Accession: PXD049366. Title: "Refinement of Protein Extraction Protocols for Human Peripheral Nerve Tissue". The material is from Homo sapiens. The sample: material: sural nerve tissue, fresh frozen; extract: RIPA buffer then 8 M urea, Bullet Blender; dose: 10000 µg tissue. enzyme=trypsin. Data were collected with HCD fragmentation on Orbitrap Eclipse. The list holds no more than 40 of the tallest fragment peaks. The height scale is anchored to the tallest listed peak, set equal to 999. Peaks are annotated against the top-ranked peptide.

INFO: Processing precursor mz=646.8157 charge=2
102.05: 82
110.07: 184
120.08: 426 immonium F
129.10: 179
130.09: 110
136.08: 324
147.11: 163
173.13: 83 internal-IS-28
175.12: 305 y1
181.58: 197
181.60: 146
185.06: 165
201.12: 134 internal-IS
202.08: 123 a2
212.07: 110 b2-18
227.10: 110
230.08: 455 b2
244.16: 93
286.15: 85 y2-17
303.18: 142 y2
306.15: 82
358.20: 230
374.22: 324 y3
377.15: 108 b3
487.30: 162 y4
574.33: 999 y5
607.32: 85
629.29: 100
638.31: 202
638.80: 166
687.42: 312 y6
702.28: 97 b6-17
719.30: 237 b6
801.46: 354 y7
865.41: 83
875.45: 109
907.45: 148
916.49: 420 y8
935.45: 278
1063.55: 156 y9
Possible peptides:
  DNFDNISLAQR, probability 0.99
Calculated monoisotopic mass: 1291.6157 Da
Explained intensity: 61%
Bonds covered: 9 of 10
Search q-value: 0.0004
Protein: Clathrin heavy chain 1 (CLTC, Q00610)
Residues the ladder does not order: D1-N2